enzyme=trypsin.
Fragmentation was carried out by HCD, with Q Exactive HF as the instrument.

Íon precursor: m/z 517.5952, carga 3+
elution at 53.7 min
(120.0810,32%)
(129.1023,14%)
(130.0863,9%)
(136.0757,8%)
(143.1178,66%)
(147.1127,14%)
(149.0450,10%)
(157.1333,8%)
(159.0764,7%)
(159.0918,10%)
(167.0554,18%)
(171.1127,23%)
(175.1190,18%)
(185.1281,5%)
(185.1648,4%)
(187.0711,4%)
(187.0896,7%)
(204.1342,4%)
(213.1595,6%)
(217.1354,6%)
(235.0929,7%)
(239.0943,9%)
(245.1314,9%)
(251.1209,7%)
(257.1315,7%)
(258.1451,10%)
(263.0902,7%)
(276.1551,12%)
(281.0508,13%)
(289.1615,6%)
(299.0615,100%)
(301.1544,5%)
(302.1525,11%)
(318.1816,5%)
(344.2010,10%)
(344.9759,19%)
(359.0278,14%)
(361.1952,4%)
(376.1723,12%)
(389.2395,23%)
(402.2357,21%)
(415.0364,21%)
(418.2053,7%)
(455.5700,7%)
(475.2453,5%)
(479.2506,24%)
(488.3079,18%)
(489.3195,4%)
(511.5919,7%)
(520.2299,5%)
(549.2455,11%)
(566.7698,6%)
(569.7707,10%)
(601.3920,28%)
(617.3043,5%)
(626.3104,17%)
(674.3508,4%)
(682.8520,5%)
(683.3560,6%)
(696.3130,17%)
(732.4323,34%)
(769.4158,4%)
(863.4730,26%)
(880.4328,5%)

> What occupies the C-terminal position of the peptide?
Arginine [R].

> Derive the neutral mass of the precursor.
It is 1549.764 Da, since (m/z − 1.00728) × 3 gives that value.

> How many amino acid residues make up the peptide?
It has 15 residues.

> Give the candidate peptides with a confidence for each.
1. GLASGDVAAIFMENR: 0.99

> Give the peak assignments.
120.0810 -> imm F, 143.1178 -> a2, 171.1127 -> b2, 175.1190 -> y1, 289.1615 -> y2, 418.2053 -> y3, 511.5919 -> precursor-H2O^3, 549.2455 -> y4, 696.3130 -> y5, 880.4328 -> y7

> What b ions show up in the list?
b2.

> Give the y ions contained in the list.
y1, y2, y3, y4, y5 and y7.